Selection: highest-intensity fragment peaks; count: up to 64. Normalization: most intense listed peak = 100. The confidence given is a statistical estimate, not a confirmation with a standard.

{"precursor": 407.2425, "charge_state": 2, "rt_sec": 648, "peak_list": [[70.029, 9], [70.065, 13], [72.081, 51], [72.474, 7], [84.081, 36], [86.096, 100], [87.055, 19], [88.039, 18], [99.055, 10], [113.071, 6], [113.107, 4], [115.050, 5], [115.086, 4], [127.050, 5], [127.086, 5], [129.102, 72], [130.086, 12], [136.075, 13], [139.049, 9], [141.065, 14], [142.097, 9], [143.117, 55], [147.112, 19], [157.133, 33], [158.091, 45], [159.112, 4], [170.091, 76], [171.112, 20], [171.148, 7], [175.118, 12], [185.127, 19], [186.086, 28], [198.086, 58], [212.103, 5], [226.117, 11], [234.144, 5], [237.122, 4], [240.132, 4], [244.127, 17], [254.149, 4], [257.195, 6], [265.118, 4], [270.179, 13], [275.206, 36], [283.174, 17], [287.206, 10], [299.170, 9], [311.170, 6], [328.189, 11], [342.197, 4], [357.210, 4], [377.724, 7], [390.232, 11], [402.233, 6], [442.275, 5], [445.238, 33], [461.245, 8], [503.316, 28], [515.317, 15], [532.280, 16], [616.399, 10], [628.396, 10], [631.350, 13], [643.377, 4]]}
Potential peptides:
1. AVVVPNSK | 0.99
Monoisotopic mass: 812.4756 Da | Precursor mass error: -6.3 ppm | Protein match: STAS/SEC14 domain-containing protein (NITMOv2_1897, A0A0K2GCJ1) | Protein's organism: Nitrospira moscoviensis | Observed mass: 812.470 Da | Stretches of unproven order: A1-V2, P5-N6
What each peak is:
70.065	P immonium
72.081	V immonium
84.081	K-NH3 immonium
87.055	N immonium
129.102	y1-H2O
130.086	y1-NH3
143.117	a2
147.112	y1
171.112	b2
234.144	y2
270.179	b3
445.238	y4
643.377	y6

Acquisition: The sample was prepared from Nitrospira moscoviensis. Recorded for this sample: run type: fraction series; strain: M-1; genome: NZ_CP011801.1; material: cells; medium: NOB mineral salts medium with nitrite; setting: membrane bioreactor, steady state; extract: soluble protein fraction, high pH reversed-phase fractionated; fraction: high pH fraction 2. enzyme=trypsin. The experiment used Q Exactive as its mass spectrometer.